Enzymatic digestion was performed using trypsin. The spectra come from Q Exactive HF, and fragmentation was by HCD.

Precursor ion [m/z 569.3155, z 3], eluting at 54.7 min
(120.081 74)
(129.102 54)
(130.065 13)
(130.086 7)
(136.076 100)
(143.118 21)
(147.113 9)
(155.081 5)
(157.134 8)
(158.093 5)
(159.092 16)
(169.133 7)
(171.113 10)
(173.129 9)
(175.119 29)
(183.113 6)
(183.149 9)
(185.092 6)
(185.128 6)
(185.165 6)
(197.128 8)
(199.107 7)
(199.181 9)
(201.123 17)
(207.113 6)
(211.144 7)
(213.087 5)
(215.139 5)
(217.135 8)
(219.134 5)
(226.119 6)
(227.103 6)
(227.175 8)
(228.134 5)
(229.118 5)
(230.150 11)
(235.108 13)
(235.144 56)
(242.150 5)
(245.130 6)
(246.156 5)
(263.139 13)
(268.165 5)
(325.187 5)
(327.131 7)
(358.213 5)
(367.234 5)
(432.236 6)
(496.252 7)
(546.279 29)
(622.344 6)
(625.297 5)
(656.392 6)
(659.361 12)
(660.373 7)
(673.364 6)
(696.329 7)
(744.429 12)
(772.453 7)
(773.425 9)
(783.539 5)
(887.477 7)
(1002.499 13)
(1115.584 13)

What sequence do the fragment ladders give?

Precursor m/z 569.3155 at 3+ works out to 1704.925 Da neutral mass.

The y-ion series, read from the C-terminus, with a start of 19.018 (water plus a proton):
y1 175.119: +156.101 = R
y2 246.156: +71.037 = A
y3 432.236: +186.080 = W
y4 546.279: +114.043 = N
y5 659.361: +113.082 = L/I
y6 772.453: +113.092 = L/I
y7 887.477: +115.024 = D
y8 1002.499: +115.022 = D
y9 1115.584: +113.085 = L/I
Remainder from the last y ion to MH+: 590.35 = an open gap

Combined: {590.35}LDDLLNWAR. These steps give only the mass of each gap. Mass does not tell L from I, so L stands for either.

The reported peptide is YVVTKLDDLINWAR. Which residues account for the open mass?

The gap of 590.35 is YVVTK, calculated 590.343.
Whole peptide: calculated 1704.920 Da, measured 1704.925.

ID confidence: 99%
Interpreted peaks:
y1 +R: 175.12
y2 +A: 246.16
y3 +W: 432.24
y4 +N: 546.28
y5 +I: 659.36
y6 +L: 772.45
y7 +D: 887.48
y8 +D: 1002.50
y9 +L: 1115.58
y10++ +K: 622.34
b2 +YV: 263.14
y1-NH3: 158.09
b2-H2O: 245.13
a2: 235.14
int(VT-CO): 173.13
int(VT-H2O): 183.11
int(LI-CO): 199.18
int(VT): 201.12
int(LI): 227.18
int(IN): 228.13
int(LD): 229.12
int(TK): 230.15
Imm-Y: 136.08
Imm-W: 159.09